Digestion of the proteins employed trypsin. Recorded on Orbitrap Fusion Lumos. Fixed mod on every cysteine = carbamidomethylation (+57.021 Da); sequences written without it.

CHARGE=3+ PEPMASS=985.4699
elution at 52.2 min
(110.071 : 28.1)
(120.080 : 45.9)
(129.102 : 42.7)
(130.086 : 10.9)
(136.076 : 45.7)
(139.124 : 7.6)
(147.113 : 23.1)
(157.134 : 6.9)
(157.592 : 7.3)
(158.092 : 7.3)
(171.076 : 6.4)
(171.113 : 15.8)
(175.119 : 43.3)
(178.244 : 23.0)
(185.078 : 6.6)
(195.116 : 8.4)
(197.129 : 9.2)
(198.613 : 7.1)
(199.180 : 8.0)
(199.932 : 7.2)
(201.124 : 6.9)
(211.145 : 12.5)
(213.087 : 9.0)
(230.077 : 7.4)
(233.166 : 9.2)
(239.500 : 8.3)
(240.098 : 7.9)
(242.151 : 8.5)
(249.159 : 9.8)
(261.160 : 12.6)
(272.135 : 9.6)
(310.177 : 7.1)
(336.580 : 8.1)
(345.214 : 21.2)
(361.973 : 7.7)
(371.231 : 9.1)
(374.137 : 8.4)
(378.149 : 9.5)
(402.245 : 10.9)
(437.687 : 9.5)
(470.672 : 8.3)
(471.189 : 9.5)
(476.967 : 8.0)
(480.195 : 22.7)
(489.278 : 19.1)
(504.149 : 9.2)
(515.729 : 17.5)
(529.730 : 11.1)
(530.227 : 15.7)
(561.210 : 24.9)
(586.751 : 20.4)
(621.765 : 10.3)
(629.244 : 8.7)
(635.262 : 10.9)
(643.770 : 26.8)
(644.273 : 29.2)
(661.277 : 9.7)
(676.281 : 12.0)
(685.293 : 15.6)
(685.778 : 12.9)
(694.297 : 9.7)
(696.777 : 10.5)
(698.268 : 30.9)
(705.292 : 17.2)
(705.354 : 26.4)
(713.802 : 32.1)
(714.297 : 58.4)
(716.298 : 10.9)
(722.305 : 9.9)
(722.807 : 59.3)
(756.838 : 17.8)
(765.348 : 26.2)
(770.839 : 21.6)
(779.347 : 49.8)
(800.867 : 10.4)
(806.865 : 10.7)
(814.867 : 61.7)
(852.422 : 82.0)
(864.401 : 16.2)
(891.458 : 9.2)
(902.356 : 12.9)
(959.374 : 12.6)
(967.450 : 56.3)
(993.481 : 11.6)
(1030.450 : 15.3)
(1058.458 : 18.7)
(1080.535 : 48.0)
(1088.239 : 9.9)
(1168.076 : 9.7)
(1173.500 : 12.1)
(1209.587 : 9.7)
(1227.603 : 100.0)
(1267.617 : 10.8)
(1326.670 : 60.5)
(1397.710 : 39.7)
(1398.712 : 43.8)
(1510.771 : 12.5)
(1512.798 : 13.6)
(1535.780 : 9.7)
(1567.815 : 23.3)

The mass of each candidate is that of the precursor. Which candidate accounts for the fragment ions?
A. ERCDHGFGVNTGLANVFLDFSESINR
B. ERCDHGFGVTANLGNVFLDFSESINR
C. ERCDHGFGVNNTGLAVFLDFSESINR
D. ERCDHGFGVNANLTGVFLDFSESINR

ERCDHGFGVNNTGLAVFLDFSESINR, candidate C. Matched b and y ions: 20 for A, 19 for B, 26 for C and 20 for D.

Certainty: 99%
Explained peaks: {"175.119": "y1", "402.245": "y3", "489.278": "y4", "705.354": "y6", "852.422": "y7", "967.450": "y8", "1080.535": "y9", "1227.603": "y10", "1326.670": "y11", "1397.710": "y12", "1567.815": "y14", "561.210": "b4", "698.268": "b5", "378.149": "b6^2", "902.356": "b7", "959.374": "b8", "480.195": "b8^2", "1058.458": "b9", "529.730": "b9^2", "586.751": "b10^2", "643.770": "b11^2", "694.297": "b12^2", "722.807": "b13^2", "779.347": "b14^2", "814.867": "b15^2", "864.401": "b16^2", "158.092": "y1-NH3", "272.135": "y2-NH3", "1209.587": "y10-H2O", "471.189": "b8-H2O^2", "635.262": "b11-NH3^2", "685.293": "b12-H2O^2", "685.778": "b12-NH3^2", "713.802": "b13-H2O^2", "714.297": "b13-NH3^2", "770.839": "b14-NH3^2", "1030.450": "a9", "171.113": "internal GL", "201.124": "internal SI", "233.166": "internal FL-CO", "242.151": "internal GLA", "261.160": "internal FL", "110.071": "imm. H", "120.080": "imm. F", "644.273": "b11^2 13C", "1398.712": "y12 13C"}